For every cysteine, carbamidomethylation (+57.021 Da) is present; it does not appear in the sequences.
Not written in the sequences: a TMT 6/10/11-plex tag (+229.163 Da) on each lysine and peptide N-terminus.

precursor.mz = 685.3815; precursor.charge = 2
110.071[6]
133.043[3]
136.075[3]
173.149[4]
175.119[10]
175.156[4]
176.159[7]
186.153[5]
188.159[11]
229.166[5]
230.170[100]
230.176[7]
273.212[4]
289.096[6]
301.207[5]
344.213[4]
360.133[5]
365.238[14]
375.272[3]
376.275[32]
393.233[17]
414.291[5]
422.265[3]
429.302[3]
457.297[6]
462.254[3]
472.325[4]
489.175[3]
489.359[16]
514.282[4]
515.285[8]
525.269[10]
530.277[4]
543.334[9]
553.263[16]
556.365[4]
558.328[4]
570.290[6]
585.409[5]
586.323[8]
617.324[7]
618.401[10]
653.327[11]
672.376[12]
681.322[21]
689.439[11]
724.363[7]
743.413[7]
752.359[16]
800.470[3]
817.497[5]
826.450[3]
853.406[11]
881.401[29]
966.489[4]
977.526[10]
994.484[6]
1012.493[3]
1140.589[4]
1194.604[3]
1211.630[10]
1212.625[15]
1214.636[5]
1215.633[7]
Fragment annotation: 376.275 y1 +K, 489.359 y2 +L, 618.401 y3 +E, 689.439 y4 +A, 817.497 y5 +Q, 977.526 y6 +C, 393.233 b1 +Y, 553.263 b2 +C, 681.322 b3 +Q, 752.359 b4 +A, 881.401 b5 +E, 994.484 b6 +L, 800.470 y5-NH3, 365.238 a1, 525.269 a2, 653.327 a3, 724.363 a4, 853.406 a5, 966.489 a6, 360.133 int(CQA), 489.175 int(CQAE), 133.043 imm(C(cam)), 136.075 imm(Y), 230.170 whole tag
Top hit: YCQAELK 99%
Modified residues: only the fixed ones | Elemental formula: C55[13C]8H102N12[15N]2O17S | Precursor mass error: +0.5 ppm | Bond coverage: 6 of 6 | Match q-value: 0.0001 | From protein: Guanylate binding protein 7 (GBP7, A0A0B8S081) | Position in protein: 405-411 | Species: Sus scrofa | Precursor neutral mass: 1368.748 Da

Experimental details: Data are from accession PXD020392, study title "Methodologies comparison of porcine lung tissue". Sample organism: Sus scrofa domesticus. Sample details: material: lung tissue; tmt mix: control and hydrogen sulfide inhalation lung samples; fraction: fraction 4. The protease here was trypsin. MS/MS on Orbitrap Fusion Lumos, fragmentation by HCD.